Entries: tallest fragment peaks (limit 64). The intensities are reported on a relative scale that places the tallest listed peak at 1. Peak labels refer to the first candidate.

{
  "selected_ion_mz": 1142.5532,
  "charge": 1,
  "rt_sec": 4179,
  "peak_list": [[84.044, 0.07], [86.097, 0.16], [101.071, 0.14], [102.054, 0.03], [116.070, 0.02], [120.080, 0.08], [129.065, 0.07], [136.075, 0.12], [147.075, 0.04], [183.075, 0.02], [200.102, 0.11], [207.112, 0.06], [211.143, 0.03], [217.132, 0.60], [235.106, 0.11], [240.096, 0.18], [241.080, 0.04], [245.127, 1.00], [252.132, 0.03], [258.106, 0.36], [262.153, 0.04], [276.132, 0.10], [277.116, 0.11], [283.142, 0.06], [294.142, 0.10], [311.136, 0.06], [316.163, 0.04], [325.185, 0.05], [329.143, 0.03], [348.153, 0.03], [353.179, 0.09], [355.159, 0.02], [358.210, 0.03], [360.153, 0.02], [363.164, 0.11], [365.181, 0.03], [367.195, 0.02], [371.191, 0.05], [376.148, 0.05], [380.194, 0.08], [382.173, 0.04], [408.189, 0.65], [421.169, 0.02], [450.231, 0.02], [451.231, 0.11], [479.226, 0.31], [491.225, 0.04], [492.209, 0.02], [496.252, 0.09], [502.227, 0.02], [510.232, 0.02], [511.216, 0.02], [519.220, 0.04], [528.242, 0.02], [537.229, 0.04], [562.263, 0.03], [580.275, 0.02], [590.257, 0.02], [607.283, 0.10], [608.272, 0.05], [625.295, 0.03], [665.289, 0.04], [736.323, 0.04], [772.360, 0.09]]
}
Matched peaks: 294.142 = y2 +QF, 365.181 = y3 +A, 528.242 = y4 +Y, 772.360 = y6 +PF, 258.106 = b2 +EQ, 371.191 = b3 +I, 276.132 = y2-18, 510.232 = y4-18, 511.216 = y4-17, 450.231 = b4-18, 102.054 = a1, 84.044 = Imm-E-18, 86.097 = Imm-L/I, 101.071 = Imm-Q, 120.080 = Imm-F, 136.075 = Imm-Y
Best candidate: EQIPFYAQF
Chance of being right: 99%
Modifications: none; Share of listed intensity explained: 23%; Bond coverage: 5 of 8; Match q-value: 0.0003; Precursor neutral mass: 1141.546 Da; Residues the ladder does not order: E1-Q2, P4-F5, Q8-F9

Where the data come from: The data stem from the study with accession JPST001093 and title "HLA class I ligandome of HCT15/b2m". Sample origin: Homo sapiens. Immunopeptidomics study profiling the HLA class I ligandome (peptides presented by HLA class I) of the colorectal cancer cell line HCT15 carrying beta-2-microglobulin (HCT15/b2m). HLA class I complexes were immunoprecipitated with the W6/32 antibody and the eluted peptides analysed by LC-MS/MS; a single run is deposited. Digestion enzyme: none used. Acquisition was done on Q Exactive.